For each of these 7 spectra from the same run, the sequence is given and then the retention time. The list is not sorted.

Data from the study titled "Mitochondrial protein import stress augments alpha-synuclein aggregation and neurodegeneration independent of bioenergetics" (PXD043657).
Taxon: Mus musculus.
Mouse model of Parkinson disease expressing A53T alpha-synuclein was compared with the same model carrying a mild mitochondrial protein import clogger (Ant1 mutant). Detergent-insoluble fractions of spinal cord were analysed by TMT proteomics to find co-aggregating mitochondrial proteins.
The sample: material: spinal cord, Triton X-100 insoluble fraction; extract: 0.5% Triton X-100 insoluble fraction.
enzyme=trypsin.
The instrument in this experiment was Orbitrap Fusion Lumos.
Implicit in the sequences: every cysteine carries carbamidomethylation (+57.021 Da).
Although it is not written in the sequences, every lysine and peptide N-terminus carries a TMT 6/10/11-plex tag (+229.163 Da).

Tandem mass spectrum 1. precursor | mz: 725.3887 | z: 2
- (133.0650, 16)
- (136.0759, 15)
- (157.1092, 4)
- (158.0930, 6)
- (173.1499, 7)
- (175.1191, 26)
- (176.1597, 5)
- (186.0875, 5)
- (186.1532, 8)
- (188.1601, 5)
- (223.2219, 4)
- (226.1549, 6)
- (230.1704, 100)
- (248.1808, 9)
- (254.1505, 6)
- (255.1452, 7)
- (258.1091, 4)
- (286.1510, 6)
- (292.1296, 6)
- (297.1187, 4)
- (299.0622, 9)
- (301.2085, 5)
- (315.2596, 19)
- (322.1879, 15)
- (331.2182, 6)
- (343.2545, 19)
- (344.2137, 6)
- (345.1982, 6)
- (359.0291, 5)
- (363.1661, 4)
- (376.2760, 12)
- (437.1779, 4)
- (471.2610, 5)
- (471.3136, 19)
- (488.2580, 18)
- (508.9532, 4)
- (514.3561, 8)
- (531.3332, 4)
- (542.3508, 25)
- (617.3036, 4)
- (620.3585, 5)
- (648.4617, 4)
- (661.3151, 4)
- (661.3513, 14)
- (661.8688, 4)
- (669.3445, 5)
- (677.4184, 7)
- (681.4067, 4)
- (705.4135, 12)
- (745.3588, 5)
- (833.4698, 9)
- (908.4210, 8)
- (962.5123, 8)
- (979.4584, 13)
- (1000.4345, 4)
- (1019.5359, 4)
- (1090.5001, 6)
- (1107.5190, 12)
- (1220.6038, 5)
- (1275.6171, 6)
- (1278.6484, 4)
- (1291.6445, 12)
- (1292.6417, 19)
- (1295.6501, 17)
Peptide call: LQAYQEGQQR (prob. 99%)
Peak identities: 136.0759 (Y immonium); 157.1092 (y1-H2O); 158.0930 (y1-NH3); 175.1191 (y1); 230.1704 (intact tag); 286.1510 (y2-NH3); 315.2596 (a1); 343.2545 (b1); 363.1661 (internal-QAY); 471.3136 (b2); 488.2580 (y4); 514.3561 (a3); 542.3508 (b3); 617.3036 (y5); 677.4184 (a4); 705.4135 (b4); 745.3588 (y6); 833.4698 (b5); 908.4210 (y7); 962.5123 (b6); 979.4584 (y8); 1019.5359 (b7); 1090.5001 (y9-NH3); 1107.5190 (y9)
tR = 42.2 min

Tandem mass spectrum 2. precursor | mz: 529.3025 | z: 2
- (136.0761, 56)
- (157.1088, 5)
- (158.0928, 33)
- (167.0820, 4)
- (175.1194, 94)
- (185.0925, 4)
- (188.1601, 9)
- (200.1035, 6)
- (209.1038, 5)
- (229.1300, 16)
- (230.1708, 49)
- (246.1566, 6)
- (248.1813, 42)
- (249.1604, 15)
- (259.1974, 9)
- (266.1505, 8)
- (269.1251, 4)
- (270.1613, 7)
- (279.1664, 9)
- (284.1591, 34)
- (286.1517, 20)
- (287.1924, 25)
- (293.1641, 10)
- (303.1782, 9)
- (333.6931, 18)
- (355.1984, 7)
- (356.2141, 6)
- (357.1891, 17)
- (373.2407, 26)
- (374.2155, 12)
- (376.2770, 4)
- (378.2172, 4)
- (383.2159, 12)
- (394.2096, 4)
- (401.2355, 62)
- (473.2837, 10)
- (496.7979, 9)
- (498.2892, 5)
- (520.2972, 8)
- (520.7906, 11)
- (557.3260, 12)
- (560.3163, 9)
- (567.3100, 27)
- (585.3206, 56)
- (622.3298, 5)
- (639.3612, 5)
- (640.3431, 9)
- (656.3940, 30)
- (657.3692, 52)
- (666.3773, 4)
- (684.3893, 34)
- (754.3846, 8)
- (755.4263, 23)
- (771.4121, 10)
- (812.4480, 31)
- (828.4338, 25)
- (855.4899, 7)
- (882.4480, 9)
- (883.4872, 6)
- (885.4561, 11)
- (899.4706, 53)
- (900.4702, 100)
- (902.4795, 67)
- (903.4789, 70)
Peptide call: GNPSVAGAR (prob. 99%)
Peak identities: 157.1088 (y1-H2O); 158.0928 (y1-NH3); 167.0820 (internal-PS-H2O); 175.1194 (y1); 185.0925 (internal-PS); 200.1035 (internal-AGA); 229.1300 (y2-NH3); 230.1708 (intact tag); 246.1566 (y2); 259.1974 (a1); 266.1505 (internal-PSV-H2O); 284.1591 (internal-PSV); 286.1517 (y3-NH3); 287.1924 (b1); 303.1782 (y3); 355.1984 (internal-PSVA); 357.1891 (y4-NH3); 373.2407 (a2); 374.2155 (y4); 401.2355 (b2); 473.2837 (y5); 498.2892 (b3); 520.2972 (precursor-H2O(2+)); 520.7906 (precursor-NH3(2+)); 557.3260 (a4); 560.3163 (y6); 567.3100 (b4-H2O); 585.3206 (b4); 639.3612 (y7-H2O); 640.3431 (y7-NH3); 656.3940 (a5); 657.3692 (y7); 666.3773 (b5-H2O); 684.3893 (b5); 754.3846 (y8-NH3); 755.4263 (b6); 771.4121 (y8); 812.4480 (b7); 855.4899 (a8); 883.4872 (b8)
tR = 18.9 min

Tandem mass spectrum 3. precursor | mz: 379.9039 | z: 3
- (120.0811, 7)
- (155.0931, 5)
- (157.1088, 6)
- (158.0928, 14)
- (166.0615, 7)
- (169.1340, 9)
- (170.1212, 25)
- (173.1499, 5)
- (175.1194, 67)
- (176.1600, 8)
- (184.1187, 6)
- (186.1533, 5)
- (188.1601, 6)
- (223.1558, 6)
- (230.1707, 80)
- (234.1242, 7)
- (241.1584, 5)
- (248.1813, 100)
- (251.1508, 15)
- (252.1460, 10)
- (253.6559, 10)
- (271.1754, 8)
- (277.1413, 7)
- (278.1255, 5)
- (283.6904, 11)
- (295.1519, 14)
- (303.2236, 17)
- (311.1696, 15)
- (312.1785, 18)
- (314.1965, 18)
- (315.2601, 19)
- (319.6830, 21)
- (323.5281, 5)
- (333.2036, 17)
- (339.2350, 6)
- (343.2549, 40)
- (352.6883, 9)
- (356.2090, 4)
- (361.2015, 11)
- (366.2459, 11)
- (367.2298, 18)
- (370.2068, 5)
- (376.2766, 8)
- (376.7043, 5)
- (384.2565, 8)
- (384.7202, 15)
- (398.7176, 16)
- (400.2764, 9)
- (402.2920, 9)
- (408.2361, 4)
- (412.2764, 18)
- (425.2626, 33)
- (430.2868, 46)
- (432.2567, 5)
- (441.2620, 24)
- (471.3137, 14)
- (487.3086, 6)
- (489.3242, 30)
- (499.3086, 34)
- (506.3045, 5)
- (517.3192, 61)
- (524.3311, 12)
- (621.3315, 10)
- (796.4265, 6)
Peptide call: LSSPVLHR (prob. 99%)
Peak identities: 157.1088 (y1-H2O); 158.0928 (y1-NH3); 175.1194 (y1); 230.1707 (intact tag); 295.1519 (y2-NH3); 312.1785 (y2); 315.2601 (a1); 343.2549 (b1); 402.2920 (a2); 408.2361 (y3-NH3); 412.2764 (b2-H2O); 425.2626 (y3); 430.2868 (b2); 489.3242 (a3); 499.3086 (b3-H2O); 517.3192 (b3); 524.3311 (y4)
tR = 43.9 min

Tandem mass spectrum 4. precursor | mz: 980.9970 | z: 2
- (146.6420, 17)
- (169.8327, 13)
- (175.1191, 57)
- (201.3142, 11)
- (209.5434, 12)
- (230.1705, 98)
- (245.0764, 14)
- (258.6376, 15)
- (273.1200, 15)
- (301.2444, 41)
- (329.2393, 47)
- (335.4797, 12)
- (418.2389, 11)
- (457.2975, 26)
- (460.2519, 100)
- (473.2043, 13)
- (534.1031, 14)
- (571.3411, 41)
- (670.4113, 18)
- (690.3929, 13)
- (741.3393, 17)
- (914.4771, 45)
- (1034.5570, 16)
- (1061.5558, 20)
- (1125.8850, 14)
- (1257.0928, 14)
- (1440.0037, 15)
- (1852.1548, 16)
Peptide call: VQNVEDFVPEDGLDR (prob. 99%)
Peak identities: 175.1191 (y1); 230.1705 (intact tag); 245.0764 (internal-ED); 273.1200 (y2-NH3); 301.2444 (a1); 329.2393 (b1); 457.2975 (b2); 460.2519 (y4); 571.3411 (b3); 670.4113 (b4); 914.4771 (b6); 1061.5558 (b7)
tR = 97.1 min

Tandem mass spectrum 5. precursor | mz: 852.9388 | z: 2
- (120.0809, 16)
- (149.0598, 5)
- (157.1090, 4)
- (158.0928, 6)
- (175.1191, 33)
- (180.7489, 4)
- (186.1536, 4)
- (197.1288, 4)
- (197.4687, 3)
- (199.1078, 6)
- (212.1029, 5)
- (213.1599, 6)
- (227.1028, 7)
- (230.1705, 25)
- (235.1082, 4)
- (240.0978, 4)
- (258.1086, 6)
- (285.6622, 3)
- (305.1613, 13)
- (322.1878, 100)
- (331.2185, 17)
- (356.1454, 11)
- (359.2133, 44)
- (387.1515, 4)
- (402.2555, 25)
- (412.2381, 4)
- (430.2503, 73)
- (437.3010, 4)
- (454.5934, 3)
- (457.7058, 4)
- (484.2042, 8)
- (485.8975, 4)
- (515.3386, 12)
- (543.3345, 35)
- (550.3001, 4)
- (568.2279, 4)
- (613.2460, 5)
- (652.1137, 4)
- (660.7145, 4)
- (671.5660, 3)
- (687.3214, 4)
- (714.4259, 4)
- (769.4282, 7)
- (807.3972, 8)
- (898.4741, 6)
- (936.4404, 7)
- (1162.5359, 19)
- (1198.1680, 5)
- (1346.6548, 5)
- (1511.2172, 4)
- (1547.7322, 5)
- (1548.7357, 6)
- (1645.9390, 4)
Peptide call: EAIPEEQELDFR (prob. 99%)
Peak identities: 120.0809 (F immonium); 157.1090 (y1-H2O); 158.0928 (y1-NH3); 175.1191 (y1); 199.1078 (internal-PE-CO); 227.1028 (internal-PE); 230.1705 (intact tag); 240.0978 (internal-EQ-H2O); 258.1086 (internal-EQ); 305.1613 (y2-NH3); 322.1878 (y2); 331.2185 (a1); 356.1454 (internal-PEE); 359.2133 (b1); 387.1515 (internal-EEQ); 402.2555 (a2); 412.2381 (b2-H2O); 430.2503 (b2); 484.2042 (internal-PEEQ); 515.3386 (a3); 543.3345 (b3); 550.3001 (y4); 613.2460 (internal-PEEQE); 769.4282 (b5); 807.3972 (y6); 898.4741 (b6); 936.4404 (y7); 1162.5359 (y9); 1346.6548 (y11)
tR = 90.4 min

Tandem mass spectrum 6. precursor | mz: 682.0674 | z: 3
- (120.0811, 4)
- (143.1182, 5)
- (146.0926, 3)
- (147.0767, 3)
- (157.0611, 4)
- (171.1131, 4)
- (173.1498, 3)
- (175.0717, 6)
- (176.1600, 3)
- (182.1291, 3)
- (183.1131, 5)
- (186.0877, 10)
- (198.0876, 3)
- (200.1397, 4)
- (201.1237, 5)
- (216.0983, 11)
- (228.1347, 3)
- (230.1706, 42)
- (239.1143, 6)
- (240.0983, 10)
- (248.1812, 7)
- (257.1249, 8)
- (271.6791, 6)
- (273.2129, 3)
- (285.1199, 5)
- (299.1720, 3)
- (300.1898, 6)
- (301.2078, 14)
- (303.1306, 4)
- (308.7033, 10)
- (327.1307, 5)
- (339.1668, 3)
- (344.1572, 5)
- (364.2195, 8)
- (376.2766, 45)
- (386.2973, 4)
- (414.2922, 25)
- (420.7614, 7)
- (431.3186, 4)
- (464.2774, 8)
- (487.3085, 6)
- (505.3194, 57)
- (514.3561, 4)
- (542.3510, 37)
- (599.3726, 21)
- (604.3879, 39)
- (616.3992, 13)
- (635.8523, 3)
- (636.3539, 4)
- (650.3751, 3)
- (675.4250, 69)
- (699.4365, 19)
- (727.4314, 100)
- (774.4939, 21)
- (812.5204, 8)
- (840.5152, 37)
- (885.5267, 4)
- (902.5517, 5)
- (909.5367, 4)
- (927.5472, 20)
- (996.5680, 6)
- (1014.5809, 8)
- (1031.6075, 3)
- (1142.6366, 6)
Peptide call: ALQGQISSQQVAVEK (prob. 99%)
Peak identities: 143.1182 (internal-VA-CO); 147.0767 (internal-SS-CO); 157.0611 (internal-SS-H2O); 171.1131 (internal-VA); 175.0717 (internal-SS); 183.1131 (internal-IS-H2O); 186.0877 (internal-QG); 198.0876 (internal-SQ-H2O); 200.1397 (internal-QV-CO); 201.1237 (internal-IS); 216.0983 (internal-SQ); 228.1347 (internal-QV); 230.1706 (intact tag); 257.1249 (internal-QQ); 273.2129 (a1); 285.1199 (internal-SSQ-H2O); 299.1720 (internal-LQG); 301.2078 (b1); 303.1306 (internal-SSQ); 344.1572 (internal-SQQ); 376.2766 (y1); 386.2973 (a2); 414.2922 (b2); 487.3085 (y2-H2O); 505.3194 (y2); 514.3561 (a3); 542.3510 (b3); 599.3726 (b4); 604.3879 (y3); 650.3751 (y10-H2O(2+)); 675.4250 (y4); 699.4365 (a5); 727.4314 (b5); 774.4939 (y5); 812.5204 (a6); 840.5152 (b6); 885.5267 (y6-NH3); 902.5517 (y6); 909.5367 (b7-H2O); 927.5472 (b7); 996.5680 (b8-H2O); 1014.5809 (b8); 1142.6366 (b9)
tR = 80.8 min

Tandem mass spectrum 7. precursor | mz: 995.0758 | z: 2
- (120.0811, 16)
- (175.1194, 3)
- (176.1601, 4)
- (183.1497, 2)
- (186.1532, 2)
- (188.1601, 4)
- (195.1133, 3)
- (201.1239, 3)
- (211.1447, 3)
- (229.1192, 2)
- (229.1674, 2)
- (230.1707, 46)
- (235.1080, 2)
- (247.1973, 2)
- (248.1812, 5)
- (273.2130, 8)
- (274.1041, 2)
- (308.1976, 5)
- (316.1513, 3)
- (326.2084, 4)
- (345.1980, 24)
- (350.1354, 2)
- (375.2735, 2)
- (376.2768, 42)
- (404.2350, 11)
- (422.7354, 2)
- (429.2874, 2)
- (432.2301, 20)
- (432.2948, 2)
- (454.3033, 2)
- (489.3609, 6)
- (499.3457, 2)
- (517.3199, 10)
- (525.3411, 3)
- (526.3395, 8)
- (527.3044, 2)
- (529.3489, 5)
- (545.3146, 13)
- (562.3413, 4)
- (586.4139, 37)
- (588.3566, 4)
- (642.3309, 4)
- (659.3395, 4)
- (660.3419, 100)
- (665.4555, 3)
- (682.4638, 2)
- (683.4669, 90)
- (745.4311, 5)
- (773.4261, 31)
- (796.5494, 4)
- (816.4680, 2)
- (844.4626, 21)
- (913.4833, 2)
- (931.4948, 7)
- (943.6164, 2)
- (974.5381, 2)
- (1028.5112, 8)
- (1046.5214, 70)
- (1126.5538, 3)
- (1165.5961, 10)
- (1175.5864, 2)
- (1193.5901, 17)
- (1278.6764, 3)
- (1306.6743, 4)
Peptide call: DSLDLASDFLPPIK (prob. 99%)
Peak identities: 120.0811 (F immonium); 183.1497 (internal-LP-CO); 195.1133 (internal-PP); 201.1239 (internal-SL); 211.1447 (internal-LP); 229.1192 (internal-LD); 230.1707 (intact tag); 274.1041 (internal-ASD); 308.1976 (internal-LPP); 316.1513 (internal-SLD); 345.1980 (b1); 350.1354 (internal-SDF); 376.2768 (y1); 404.2350 (a2); 432.2301 (b2); 489.3609 (y2); 517.3199 (a3); 527.3044 (b3-H2O); 545.3146 (b3); 586.4139 (y3); 642.3309 (b4-H2O); 660.3419 (b4); 665.4555 (y4-H2O); 683.4669 (y4); 745.4311 (a5); 773.4261 (b5); 796.5494 (y5); 816.4680 (a6); 844.4626 (b6); 913.4833 (b7-H2O); 931.4948 (b7); 943.6164 (y6); 1028.5112 (b8-H2O); 1046.5214 (b8); 1165.5961 (a9); 1175.5864 (b9-H2O); 1193.5901 (b9); 1278.6764 (a10); 1306.6743 (b10)
tR = 124.2 min